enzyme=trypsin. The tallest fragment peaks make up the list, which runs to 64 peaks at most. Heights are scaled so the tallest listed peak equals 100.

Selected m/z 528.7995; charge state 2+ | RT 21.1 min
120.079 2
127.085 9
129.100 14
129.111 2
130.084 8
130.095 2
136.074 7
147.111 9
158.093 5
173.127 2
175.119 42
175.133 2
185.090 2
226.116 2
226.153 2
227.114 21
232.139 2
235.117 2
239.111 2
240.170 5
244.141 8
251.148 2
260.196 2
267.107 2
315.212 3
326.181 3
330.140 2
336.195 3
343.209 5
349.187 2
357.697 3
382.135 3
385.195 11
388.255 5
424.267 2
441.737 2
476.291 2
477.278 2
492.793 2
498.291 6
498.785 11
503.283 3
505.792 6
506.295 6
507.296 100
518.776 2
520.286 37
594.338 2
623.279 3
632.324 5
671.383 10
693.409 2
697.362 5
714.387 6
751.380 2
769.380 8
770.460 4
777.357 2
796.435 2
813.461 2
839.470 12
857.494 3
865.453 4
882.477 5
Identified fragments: y1 +R (175.119), y6 (714.387), y6(2+) (357.697), y7 +V (813.461), b2 +SR (244.141), b3 +V (343.209), b8 (882.477), b8(2+) (441.737), y1-17 (158.093), y3-17 (330.140), y6-17 (697.362), y6-17(2+) (349.187), y7-17 (796.435), b2-17 (227.114), b3-17 (326.181), b5-17 (594.338), b6-17 (693.409), b8-17 (865.453), a3 (315.212), parent-17(2+) (520.286)
Best match: SRVPK(carb)VGDR 35%; else something unlisted 65%
Measured neutral mass: 1055.584 Da